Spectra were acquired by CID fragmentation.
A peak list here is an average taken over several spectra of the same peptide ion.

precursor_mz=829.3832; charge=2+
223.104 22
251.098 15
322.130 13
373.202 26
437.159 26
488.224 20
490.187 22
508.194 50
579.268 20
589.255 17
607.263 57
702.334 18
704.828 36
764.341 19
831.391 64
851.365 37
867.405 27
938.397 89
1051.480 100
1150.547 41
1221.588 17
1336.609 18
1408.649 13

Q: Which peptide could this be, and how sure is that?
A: SYAN(+0.98)AVLSSFEDPEK 0.99

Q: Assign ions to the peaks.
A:
ion	m/z
a2	223.104
b2	251.098
b3	322.130
y3	373.202
b4	437.159
y4	488.224
b5-H2O	490.187
b5	508.194
a6	579.268
b6-H2O	589.255
b6	607.263
b7-H2O	702.334
y6	764.341
y7	851.365
y8	938.397
y9	1051.480
y10	1150.547
y11	1221.588
y12	1336.609

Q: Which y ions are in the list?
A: y3, y4, y6, y7, y8, y9, y10, y11 and y12.